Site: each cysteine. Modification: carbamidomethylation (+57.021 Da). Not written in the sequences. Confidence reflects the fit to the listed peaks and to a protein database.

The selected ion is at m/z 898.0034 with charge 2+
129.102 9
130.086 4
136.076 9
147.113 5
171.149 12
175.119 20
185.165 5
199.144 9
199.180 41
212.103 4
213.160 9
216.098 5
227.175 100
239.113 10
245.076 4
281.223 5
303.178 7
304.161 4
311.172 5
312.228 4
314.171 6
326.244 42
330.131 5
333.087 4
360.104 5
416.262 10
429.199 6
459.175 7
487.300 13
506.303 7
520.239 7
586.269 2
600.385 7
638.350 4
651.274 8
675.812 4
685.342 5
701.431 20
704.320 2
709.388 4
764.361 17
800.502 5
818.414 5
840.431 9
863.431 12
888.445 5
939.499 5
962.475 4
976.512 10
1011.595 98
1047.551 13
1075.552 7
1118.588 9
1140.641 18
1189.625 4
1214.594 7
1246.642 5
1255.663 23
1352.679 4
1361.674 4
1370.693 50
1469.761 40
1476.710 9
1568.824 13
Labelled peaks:
175.12  y1 +R
303.18  y2 +Q
416.26  y3 +L
487.30  y4 +A
600.39  y5 +L
701.43  y6 +T
800.50  y7 +V
1011.60  y9 +PN
506.30  y9²⁺
1140.64  y10 +E
1255.66  y11 +D
1370.69  y12 +D
1469.76  y13 +V
1568.82  y14 +V
227.18  b2 +IL
326.24  b3 +V
1352.68  y12-H2O
199.18  a2
171.15  internal-VV-CO
185.17  internal-LV-CO
199.14  internal-VV
212.10  internal-PN
213.16  internal-LV
245.08  internal-DE
311.17  internal-PNV
312.23  internal-LVV
314.17  internal-VVD
330.13  internal-VDD
360.10  internal-DDE
429.20  internal-VVDD
459.18  internal-VDDE
Interpretation: ILVVDDEPNVTLALQR
Probability correct: 99%
Could also be: nothing close
Chemical formula: C79H135N21O26 | Bond coverage: 13 of 15 | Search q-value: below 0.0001 | Species: Myxococcus xanthus | Neutral mass: 1793.992 Da | Order not shown by the fragments: P8-N9

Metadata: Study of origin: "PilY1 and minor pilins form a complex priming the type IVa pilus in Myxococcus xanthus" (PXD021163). Source species: Myxococcus xanthus DK 1622. Recorded for this sample: strain: DK1622 derivative. For digestion, trypsin was used. Spectrometer: Q Exactive.